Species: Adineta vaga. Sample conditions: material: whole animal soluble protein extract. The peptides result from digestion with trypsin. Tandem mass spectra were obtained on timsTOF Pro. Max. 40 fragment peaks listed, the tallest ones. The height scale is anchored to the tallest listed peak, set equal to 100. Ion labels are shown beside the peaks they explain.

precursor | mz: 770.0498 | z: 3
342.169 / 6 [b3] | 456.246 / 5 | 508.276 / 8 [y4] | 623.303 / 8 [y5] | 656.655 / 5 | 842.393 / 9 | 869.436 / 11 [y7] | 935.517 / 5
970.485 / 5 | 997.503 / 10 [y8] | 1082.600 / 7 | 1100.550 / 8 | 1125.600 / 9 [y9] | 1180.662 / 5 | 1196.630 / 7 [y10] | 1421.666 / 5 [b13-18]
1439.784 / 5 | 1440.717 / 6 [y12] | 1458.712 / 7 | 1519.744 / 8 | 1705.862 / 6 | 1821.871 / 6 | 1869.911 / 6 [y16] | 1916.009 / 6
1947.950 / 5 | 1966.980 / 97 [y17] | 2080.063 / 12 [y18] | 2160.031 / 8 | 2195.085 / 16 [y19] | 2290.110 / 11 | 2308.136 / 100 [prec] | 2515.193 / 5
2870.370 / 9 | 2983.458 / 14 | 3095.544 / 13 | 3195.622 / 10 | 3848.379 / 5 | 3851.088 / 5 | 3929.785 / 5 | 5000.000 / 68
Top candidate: (+42.01)-ADLPSDKVDEAKQVFDVFDK
Confidence in the match: very high, 99%
Elemental formula: C103H158N24O36 | Error: +0.2 ppm | Bond coverage: 11 of 19 | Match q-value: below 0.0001 | Residues the ladder does not order: S5-V8, D9-E10, V14-F15, V17-K20